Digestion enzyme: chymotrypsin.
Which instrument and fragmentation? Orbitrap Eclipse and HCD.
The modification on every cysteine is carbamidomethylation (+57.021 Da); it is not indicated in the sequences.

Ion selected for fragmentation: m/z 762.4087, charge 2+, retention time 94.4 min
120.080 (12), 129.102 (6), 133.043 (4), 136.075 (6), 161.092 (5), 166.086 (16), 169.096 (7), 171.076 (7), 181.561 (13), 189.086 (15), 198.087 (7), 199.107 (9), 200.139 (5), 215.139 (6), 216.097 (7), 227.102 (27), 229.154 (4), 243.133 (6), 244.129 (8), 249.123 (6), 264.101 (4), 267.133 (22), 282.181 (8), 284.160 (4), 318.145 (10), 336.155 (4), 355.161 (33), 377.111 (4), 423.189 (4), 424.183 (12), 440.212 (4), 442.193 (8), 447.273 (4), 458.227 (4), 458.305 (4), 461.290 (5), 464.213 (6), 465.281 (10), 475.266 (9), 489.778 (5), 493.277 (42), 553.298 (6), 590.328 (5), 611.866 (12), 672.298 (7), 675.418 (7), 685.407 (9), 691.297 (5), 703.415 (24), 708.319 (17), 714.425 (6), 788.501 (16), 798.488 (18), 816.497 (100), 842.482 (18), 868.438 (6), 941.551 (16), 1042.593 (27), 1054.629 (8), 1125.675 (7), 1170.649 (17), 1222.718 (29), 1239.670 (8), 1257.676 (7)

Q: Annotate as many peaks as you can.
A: y1 +F (166.086) | y2 +T (267.133) | y6 (708.319) | b2 +EL (243.133) | b4 +LH (493.277) | b5 +P (590.328) | b6 +I (703.415) | b7 +I (816.497) | b9 +PE (1042.593) | b10 +Q (1170.649) | b11 +S (1257.676) | y2-H2O (249.123) | y3-H2O (336.155) | y4-H2O (464.213) | y6-NH3 (691.297) | b4-H2O (475.266) | b6-H2O (685.407) | b7-H2O (798.488) | b11-H2O (1239.670) | a2 (215.139) | a4 (465.281) | a6 (675.418) | a7 (788.501) | ST-CO internal (161.092) | ST-H2O internal (171.076) | ST internal (189.086) | QS-H2O internal (198.087) | PE-CO internal (199.107) | QS internal (216.097) | PE internal (227.102) | PEQ internal (355.161) | PEQS internal (442.193) | LLHP internal (461.290) | imm F (120.080)

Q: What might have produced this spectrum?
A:
* ELLHPIIPEQSTF (prob. 99%)

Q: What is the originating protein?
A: Protein SGT1 homolog (SUGT1, Q9Y2Z0), residues 223 to 235.

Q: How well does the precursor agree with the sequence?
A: -0.2 ppm, based on a calculated m/z of 762.4088.

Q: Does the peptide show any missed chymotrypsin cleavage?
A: missed=2; after L2 and L3.

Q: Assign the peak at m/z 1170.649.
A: Peak at m/z 1170.649, assigned b10: the first 10 residues (ELLHPIIPEQ), charge 1+.